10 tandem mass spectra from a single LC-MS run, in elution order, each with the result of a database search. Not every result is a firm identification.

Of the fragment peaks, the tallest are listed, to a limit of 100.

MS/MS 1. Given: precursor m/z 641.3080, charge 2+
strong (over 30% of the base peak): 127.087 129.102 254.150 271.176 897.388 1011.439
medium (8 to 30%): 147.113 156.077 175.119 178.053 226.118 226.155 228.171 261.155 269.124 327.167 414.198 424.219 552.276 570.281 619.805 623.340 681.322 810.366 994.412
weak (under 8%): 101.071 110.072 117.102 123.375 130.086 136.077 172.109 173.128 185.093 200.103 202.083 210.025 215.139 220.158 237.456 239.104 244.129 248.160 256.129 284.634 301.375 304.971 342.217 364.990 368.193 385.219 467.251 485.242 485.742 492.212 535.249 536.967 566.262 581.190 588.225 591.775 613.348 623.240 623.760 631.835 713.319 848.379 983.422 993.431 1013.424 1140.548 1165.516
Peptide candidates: {"VK[+43.0058]NSEEQYNK": 0.90}
Modifications: carbamylation on K2
Calculated mass: 1280.5997 Da
Species: Homo sapiens
Observed mass: 1280.601 Da
Fragment matches:
- 101.071: imm Q
- 129.102: y1-H2O
- 130.086: y1-NH3
- 136.077: imm Y
- 147.113: y1
- 202.083: int. NS
- 244.129: y2-NH3
- 254.150: b2-NH3
- 261.155: y2
- 271.176: b2
- 368.193: b3-NH3
- 385.219: b3
- 424.219: y3
- 535.249: y4-NH3
- 552.276: y4
- 591.775: y9++
- 681.322: y5
- 713.319: b6-NH3
- 810.366: y6
- 897.388: y7
- 993.431: y8-H2O
- 994.412: y8-NH3
- 1011.439: y8
- 1165.516: y9-NH3

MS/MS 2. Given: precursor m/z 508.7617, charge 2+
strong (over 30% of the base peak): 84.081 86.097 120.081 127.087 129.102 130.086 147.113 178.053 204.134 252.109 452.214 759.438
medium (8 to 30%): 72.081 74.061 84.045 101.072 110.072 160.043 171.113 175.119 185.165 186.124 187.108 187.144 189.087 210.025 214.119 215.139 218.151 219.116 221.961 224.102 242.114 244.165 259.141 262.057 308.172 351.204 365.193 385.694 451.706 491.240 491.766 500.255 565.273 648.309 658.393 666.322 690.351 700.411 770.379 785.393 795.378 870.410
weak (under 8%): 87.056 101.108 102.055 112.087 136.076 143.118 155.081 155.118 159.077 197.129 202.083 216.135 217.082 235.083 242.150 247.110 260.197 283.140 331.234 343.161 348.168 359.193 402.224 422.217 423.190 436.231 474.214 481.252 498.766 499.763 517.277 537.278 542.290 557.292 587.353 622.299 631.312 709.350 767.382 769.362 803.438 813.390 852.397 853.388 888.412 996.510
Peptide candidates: {"IH[+57.0215]QETFGK": 0.70}
Observed mass: 1015.509 Da
Fragment matches:
- 74.061: imm T
- 84.045: imm E-H2O
- 84.081: imm K-NH3
- 86.097: imm L/I
- 101.072: imm Q
- 101.108: imm K
- 102.055: imm E
- 110.072: imm H
- 120.081: imm F
- 129.102: y1-H2O
- 130.086: y1-NH3
- 147.113: y1
- 186.124: y2-H2O
- 187.108: y2-NH3
- 204.134: y2
- 283.140: b4++
- 308.172: b2
- 351.204: y3
- 436.231: b3
- 537.278: a4
- 565.273: b4
- 648.309: b5-H2O
- 666.322: b5
- 709.350: y6
- 785.393: a6
- 795.378: b6-H2O
- 813.390: b6
- 852.397: b7-H2O
- 853.388: b7-NH3
- 870.410: b7

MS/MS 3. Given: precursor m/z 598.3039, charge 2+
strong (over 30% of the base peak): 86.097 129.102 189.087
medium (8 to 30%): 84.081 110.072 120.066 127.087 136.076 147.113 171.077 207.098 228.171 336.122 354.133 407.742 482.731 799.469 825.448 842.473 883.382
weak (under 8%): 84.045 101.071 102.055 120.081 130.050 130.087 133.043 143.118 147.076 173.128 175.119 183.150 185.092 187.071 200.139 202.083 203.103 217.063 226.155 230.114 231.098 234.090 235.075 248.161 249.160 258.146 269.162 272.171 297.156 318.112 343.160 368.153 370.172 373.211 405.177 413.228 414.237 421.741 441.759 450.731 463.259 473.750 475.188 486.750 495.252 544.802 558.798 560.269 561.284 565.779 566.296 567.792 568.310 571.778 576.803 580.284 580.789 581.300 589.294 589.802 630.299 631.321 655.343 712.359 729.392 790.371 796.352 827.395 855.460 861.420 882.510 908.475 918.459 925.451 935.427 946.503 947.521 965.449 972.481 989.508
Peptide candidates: {"VKGEK[+43.0058]SGLM[+15.9949]ST": 0.90}
Modifications: carbamylation on K5 and oxidation on M9
Calculated mass: 1194.5914 Da
Species: Homo sapiens
Observed mass: 1194.593 Da
Fragment matches:
- 84.045: imm E-H2O
- 84.081: imm K-NH3
- 86.097: imm L/I
- 102.055: y1-H2O
- 120.066: y1
- 189.087: y2-H2O
- 207.098: y2
- 228.171: b2
- 258.146: int. SGL
- 336.122: y3-H2O
- 354.133: y3
- 405.177: int. SGLM[+15.9949]
- 413.228: b8-NH3++
- 414.237: b4
- 421.741: b8++
- 486.750: b9-NH3++
- 568.310: b5-NH3
- 589.294: p-H2O++
- 589.802: p-H2O++ M+1
- 655.343: b6-NH3
- 712.359: b7-NH3
- 729.392: b7
- 825.448: b8-NH3
- 842.473: b8
- 972.481: b9-NH3
- 989.508: b9

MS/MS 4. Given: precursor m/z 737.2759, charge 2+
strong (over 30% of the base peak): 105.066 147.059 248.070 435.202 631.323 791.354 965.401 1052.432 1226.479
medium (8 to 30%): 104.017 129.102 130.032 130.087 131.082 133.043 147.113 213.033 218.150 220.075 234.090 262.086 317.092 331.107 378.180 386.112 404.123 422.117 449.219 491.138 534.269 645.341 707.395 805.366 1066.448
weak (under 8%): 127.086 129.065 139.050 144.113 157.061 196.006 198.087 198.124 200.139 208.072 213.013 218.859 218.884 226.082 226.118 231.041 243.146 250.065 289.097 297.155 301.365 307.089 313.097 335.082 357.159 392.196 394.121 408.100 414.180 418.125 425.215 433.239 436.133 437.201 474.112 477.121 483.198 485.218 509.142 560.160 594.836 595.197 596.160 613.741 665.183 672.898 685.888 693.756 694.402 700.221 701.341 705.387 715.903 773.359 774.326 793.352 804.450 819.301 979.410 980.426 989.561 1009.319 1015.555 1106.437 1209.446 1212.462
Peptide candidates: {"SC[+57.0215]C[+71.0371]SC[+57.0215]C[+57.0215]PLGC[+57.0215]AK": 0.90}
Modifications: carbamidomethylation on C2, propionamide on C3, carbamidomethylation on C5, carbamidomethylation on C6 and carbamidomethylation on C10
Calculated mass: 1472.5339 Da
Observed mass: 1472.537 Da
Fragment matches:
- 129.102: y1-H2O
- 130.087: y1-NH3
- 133.043: imm C(cam)
- 147.113: y1
- 200.139: y2-H2O
- 218.150: y2
- 220.075: a2
- 234.090: int. C[+71.0371]S-CO
- 248.070: b2
- 262.086: int. C[+71.0371]S
- 289.097: int. GC[+57.0215]A
- 307.089: int. C[+57.0215]C[+71.0371]-CO
- 335.082: int. C[+57.0215]C[+71.0371]
- 378.180: y3
- 394.121: a3
- 408.100: int. SC[+57.0215]C[+57.0215]
- 422.117: b3
- 435.202: y4
- 491.138: b4-H2O
- 613.741: y10++
- 645.341: y6
- 693.756: y11++
- 805.366: y7
- 965.401: y8
- 1052.432: y9
- 1209.446: y10-NH3
- 1226.479: y10

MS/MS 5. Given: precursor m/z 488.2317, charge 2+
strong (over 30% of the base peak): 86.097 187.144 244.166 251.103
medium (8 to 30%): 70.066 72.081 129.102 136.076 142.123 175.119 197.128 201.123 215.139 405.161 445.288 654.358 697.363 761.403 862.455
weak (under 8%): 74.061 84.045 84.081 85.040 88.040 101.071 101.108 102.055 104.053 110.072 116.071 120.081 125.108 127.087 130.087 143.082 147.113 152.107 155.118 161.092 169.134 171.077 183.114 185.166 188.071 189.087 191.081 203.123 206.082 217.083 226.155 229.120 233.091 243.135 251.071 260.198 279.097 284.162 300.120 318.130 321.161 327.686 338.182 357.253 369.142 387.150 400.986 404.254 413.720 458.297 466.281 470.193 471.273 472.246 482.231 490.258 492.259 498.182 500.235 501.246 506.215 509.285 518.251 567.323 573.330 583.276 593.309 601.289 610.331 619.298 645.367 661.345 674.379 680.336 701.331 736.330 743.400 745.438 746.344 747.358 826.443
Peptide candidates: {"DYSTK[+43.0058]YR": 0.75}
Observed mass: 974.449 Da
Fragment matches:
- 74.061: imm T
- 88.040: a1
- 136.076: imm Y
- 175.119: y1
- 251.103: a2
- 279.097: b2
- 338.182: y2
- 492.259: y3-NH3
- 509.285: y3
- 593.309: y4-NH3
- 610.331: y4
- 680.336: y5-NH3
- 697.363: y5

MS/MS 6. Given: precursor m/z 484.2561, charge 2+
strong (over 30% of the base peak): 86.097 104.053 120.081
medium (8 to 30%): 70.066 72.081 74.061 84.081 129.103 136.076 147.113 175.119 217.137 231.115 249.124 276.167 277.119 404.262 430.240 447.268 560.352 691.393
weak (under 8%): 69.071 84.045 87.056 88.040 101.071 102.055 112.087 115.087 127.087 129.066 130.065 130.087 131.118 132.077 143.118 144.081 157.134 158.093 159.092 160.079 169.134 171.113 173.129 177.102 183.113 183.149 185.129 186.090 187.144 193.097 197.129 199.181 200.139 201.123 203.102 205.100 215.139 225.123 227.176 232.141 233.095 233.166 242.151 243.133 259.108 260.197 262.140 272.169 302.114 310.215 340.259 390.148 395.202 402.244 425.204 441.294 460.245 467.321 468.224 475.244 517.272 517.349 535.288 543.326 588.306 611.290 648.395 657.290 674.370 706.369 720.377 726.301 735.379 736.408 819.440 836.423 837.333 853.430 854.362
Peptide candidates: {"EFMIK[+43.0058]TR": 0.90}
Modifications: carbamylation on K5
Calculated mass: 966.4957 Da
Species: Homo sapiens
Observed mass: 966.498 Da
Fragment matches:
- 74.061: imm T
- 84.045: imm E-H2O
- 86.097: imm L/I
- 102.055: a1
- 104.053: imm M
- 112.087: imm R-NH3
- 120.081: imm F
- 158.093: y1-NH3
- 175.119: y1
- 249.124: a2
- 259.108: b2-H2O
- 272.169: y4-NH3++
- 276.167: y2
- 277.119: b2
- 390.148: b3-H2O
- 430.240: y3-NH3
- 447.268: y3
- 543.326: y4-NH3
- 560.352: y4
- 674.370: y5-NH3
- 691.393: y5

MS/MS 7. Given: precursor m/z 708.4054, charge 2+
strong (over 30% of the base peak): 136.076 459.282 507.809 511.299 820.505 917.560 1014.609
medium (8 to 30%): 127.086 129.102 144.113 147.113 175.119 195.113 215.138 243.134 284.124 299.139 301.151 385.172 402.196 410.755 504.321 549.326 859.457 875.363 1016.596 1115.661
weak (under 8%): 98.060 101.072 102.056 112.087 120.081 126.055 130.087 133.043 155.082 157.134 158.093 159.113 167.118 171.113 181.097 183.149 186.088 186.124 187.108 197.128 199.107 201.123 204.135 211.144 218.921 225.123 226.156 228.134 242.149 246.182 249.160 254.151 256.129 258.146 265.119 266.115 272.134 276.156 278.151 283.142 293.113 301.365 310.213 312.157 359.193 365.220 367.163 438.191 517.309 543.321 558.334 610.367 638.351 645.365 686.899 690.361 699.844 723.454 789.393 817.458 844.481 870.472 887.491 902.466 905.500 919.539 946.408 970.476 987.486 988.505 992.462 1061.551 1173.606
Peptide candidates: {"K[+43.0058]ETPPPLVPPAAR": 0.85}
Modifications: carbamylation on K1
Calculated mass: 1414.7932 Da
Species: Homo sapiens
Observed mass: 1414.796 Da
Fragment matches:
- 102.056: imm E
- 112.087: imm R-NH3
- 144.113: a1
- 158.093: y1-NH3
- 167.118: int. PP-CO
- 171.113: int. TP-CO
- 175.119: y1
- 181.097: int. TP-H2O
- 183.149: int. PL-CO
- 195.113: int. PP
- 197.128: int. VP
- 199.107: int. TP
- 211.144: int. PL
- 283.142: b2-H2O
- 284.124: b2-NH3
- 301.151: b2
- 310.213: int. PLV
- 365.220: int. VPPA
- 385.172: b3-NH3
- 402.196: b3
- 410.755: y8++
- 459.282: y9++
- 504.321: int. PPPLV
- 507.809: y10++
- 511.299: y5
- 549.326: y11-H2O++
- 558.334: y11++
- 610.367: y6
- 723.454: y7
- 820.505: y8
- 887.491: b8-H2O
- 917.560: y9
- 1014.609: y10
- 1115.661: y11

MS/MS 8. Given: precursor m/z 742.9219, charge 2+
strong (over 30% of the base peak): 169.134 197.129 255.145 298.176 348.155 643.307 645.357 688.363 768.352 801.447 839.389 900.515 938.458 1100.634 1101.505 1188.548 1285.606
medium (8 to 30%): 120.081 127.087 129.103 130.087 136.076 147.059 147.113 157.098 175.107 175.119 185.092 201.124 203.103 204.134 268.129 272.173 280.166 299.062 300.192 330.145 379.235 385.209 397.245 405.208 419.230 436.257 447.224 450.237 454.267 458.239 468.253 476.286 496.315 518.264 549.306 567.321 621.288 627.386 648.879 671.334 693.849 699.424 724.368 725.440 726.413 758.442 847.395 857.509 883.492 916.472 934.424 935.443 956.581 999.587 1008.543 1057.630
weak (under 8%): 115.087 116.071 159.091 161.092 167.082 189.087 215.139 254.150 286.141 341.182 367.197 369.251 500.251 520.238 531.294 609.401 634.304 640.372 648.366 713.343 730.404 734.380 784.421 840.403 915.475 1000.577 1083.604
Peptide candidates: {"STPVTVVLPDTK[+43.0058]GK": 0.90}
Modifications: carbamylation on K12
Calculated mass: 1483.8246 Da
Species: Homo sapiens
Observed mass: 1483.829 Da
Fragment matches:
- 129.103: y1-H2O
- 130.087: y1-NH3
- 147.113: y1
- 161.092: a2
- 189.087: b2
- 204.134: y2
- 268.129: b3-H2O
- 280.166: int. TPV-H2O
- 286.141: b3
- 298.176: int. TPV
- 300.192: int. VTV
- 367.197: b4-H2O
- 385.209: b4
- 397.245: int. PVTV
- 476.286: y4
- 496.315: int. PVTVV
- 567.321: b6-H2O
- 609.401: int. PVTVVL
- 640.372: y12-NH3++
- 648.879: y12++
- 671.334: y6-NH3
- 688.363: y6
- 784.421: y7-NH3
- 801.447: y7
- 883.492: y8-NH3
- 900.515: y8
- 999.587: y9
- 1083.604: y10-NH3
- 1100.634: y10

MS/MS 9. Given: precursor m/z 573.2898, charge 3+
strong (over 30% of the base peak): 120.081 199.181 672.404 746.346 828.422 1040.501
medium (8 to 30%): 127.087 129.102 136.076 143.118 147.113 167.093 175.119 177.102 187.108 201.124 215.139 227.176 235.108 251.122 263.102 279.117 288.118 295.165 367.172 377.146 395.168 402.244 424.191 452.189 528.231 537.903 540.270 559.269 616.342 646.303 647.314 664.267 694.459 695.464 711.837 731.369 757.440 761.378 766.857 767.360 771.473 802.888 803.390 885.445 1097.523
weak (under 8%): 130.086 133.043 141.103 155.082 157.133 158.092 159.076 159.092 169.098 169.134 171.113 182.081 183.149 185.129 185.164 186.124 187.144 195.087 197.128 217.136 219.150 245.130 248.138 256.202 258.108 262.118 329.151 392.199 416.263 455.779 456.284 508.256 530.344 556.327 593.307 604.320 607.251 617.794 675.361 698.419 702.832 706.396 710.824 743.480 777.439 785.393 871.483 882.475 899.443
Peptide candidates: {"LLAEGHPD[+57.0215]PDAELQR": 0.35, "LLAEGH[+57.0215]PDPDAELQR": 0.30}
The site of the modification is ambiguous.
Observed mass: 1716.848 Da
Fragment matches for the leading candidate:
- 158.092: y1-NH3
- 175.119: y1
- 199.181: a2
- 227.176: b2
- 258.108: int. AEG
- 395.168: int. AEGH
- 416.263: y3
- 616.342: y5
- 617.794: y10++
- 646.303: y11++
- 710.824: y12++
- 731.369: y6
- 746.346: y13++
- 802.888: y14++
- 803.390: y14++ M+1
- 828.422: y7
- 1097.523: y9

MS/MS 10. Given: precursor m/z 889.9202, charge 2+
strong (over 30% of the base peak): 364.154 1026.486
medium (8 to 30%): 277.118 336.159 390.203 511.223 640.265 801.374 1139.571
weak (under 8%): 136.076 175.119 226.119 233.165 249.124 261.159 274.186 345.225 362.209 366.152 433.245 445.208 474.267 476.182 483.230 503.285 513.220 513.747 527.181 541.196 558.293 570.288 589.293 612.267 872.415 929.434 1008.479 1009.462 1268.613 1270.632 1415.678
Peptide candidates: {"C[+47.9847]VIFEIPGAPDDEAVR": 0.85}
Modifications: trioxidation on C1
Calculated mass: 1777.8193 Da
Species: Homo sapiens
Observed mass: 1777.826 Da
Fragment matches:
- 175.119: y1
- 226.119: int. PGA
- 233.165: int. IF-CO
- 249.124: int. FE-CO
- 261.159: int. IF
- 274.186: y2
- 277.118: int. FE
- 336.159: a3
- 345.225: y3
- 364.154: b3
- 390.203: int. IFE
- 474.267: y4
- 483.230: a4
- 503.285: int. IFEI
- 511.223: b4
- 513.747: y10++
- 570.288: y11++
- 589.293: y5
- 612.267: a5
- 640.265: b5
- 801.374: y7
- 872.415: y8
- 929.434: y9
- 1008.479: y10-H2O
- 1009.462: y10-NH3
- 1026.486: y10
- 1139.571: y11
- 1268.613: y12
- 1415.678: y13

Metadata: The sample is from Homo sapiens. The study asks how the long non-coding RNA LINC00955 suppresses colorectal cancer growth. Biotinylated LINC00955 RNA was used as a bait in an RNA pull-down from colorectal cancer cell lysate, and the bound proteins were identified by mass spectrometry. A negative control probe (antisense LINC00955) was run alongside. Sample details: treatment: bait: biotinylated LINC00955 RNA probe. Proteolytic enzyme: trypsin. The instrument in this experiment was Q Exactive HF; ions were fragmented by HCD.